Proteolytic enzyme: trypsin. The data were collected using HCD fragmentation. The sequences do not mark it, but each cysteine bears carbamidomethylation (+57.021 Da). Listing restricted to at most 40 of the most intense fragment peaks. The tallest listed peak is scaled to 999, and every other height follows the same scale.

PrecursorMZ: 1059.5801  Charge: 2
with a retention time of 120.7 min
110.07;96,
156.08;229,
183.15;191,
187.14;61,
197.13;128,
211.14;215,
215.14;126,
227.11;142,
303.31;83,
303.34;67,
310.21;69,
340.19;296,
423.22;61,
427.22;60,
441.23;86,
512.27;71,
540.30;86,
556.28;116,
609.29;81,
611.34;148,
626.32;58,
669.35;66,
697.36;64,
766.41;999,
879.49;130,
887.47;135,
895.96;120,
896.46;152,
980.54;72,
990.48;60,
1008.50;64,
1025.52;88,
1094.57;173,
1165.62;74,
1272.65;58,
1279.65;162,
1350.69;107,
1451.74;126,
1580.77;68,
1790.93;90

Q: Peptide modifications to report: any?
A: No, none to report.

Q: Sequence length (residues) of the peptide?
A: The peptide is 20 residues long.

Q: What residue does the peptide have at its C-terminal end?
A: H, that is, histidine.

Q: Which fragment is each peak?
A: y1 156.08, y2 227.11, y5 556.28, y6 669.35, y7 766.41, y8 879.49, y9 980.54, y10 1094.57, y11 1165.62, y12 1279.65, y13 1350.69, y14 1451.74, y15 1580.77, y17 1790.93, y17++ 895.96, b2 215.14, y17-NH3++ 887.47, b2-H2O 197.13, b3-H2O 310.21, a2 187.14, internal IP-CO 183.15, internal IP 211.14, internal PIE 340.19, internal PIET 441.23, internal PIETA 512.27, internal PLSEL 540.30, internal PLSELA 611.34, imm H 110.07, y17++ 13C 896.46

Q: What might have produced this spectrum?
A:
1) ITIPIETANANTIPLSELAH [99%]